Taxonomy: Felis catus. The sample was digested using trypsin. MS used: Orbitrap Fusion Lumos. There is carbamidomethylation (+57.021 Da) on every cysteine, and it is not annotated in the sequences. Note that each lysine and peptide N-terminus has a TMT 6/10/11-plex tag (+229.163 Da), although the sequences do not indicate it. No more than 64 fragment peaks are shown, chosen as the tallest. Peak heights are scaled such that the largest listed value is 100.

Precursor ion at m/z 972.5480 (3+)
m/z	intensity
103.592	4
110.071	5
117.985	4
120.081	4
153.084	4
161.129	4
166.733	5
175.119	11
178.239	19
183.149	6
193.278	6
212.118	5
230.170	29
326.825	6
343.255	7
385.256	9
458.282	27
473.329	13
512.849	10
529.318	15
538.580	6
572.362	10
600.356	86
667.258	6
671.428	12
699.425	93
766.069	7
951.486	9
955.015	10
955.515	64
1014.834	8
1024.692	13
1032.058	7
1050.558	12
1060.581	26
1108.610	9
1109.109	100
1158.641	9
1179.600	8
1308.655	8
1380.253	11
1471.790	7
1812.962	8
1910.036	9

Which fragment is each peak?
175.119  y1
385.256  y3
951.486  y8
1050.558  y9
1179.600  y10
1308.655  y11
1812.962  y13
1910.036  y14
955.515  y14²⁺
1060.581  y16²⁺
1109.109  y17²⁺
343.255  b1
458.282  b2
529.318  b3
600.356  b4
699.425  b5
1158.641  b17²⁺
572.362  a4
671.428  a5
120.081  immonium F
230.170  tag ion

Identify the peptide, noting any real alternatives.
LDAAVPPLPFKEEVYTSSQPLR (0.99)

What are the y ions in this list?
y1, y3, y8, y9, y10, y11, y13, y14, y16 and y17.

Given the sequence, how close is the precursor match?
Theory gives m/z 972.5476; the error is then +0.4 ppm.

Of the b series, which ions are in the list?
b1, b2, b3, b4, b5 and b17.

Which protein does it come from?
fatty acid amide hydrolase (FAAH, A0ABI8A8D0), residues 390 to 411.